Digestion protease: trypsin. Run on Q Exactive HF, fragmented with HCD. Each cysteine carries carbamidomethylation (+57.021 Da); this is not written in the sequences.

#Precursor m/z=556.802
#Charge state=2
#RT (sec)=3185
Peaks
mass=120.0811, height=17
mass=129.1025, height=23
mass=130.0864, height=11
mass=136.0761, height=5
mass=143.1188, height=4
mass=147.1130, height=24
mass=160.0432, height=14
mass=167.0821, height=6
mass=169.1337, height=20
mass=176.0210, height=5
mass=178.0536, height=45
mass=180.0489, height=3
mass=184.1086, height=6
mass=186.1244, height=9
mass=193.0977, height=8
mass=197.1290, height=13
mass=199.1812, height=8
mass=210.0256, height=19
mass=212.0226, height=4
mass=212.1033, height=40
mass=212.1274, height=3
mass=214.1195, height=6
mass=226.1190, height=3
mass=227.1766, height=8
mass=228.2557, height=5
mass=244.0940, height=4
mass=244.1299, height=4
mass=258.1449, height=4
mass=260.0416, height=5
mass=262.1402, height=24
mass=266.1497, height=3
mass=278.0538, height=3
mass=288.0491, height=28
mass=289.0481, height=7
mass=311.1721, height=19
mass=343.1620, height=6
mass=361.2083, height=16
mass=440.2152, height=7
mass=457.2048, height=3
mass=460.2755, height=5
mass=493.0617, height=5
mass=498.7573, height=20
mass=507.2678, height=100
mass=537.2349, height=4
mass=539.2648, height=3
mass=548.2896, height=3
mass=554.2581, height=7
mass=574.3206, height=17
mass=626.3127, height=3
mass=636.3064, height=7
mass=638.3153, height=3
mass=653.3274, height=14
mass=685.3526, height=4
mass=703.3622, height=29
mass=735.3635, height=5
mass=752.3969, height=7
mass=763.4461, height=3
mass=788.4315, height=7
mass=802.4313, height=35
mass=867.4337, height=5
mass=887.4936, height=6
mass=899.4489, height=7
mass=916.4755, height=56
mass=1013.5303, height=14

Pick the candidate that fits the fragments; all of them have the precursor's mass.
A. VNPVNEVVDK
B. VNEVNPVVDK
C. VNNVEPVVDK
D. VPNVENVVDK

D
Counting the matched b and y ions gives 12 for A, 10 for B, 9 for C and 14 for D.

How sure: 99%
Peak identities:
507.2678  y(9)²⁺
916.4755  y(8)
212.1033  internal PN
802.4313  y(7)
703.3622  y(6)
262.1402  y(2)
147.1130  y(1)
129.1025  y(1)-H2O
169.1337  a(2)
498.7573  y(9)-NH3²⁺
311.1721  b(3)
574.3206  y(5)
361.2083  y(3)
653.3274  b(6)
1013.5303  y(9)
197.1290  b(2)
130.0864  y(1)-NH3
186.1244  internal NV-CO
440.2152  internal PNVE
636.3064  b(6)-NH3
899.4489  y(8)-NH3
554.2581  internal PNVEN
752.3969  b(7)
184.1086  internal PN-CO
214.1195  internal NV
343.1620  internal NVE
735.3635  b(7)-NH3
460.2755  y(4)
244.1299  y(2)-H2O
685.3526  y(6)-H2O
244.0940  internal EN
548.2896  prec-NH3²⁺
457.2048  internal NVEN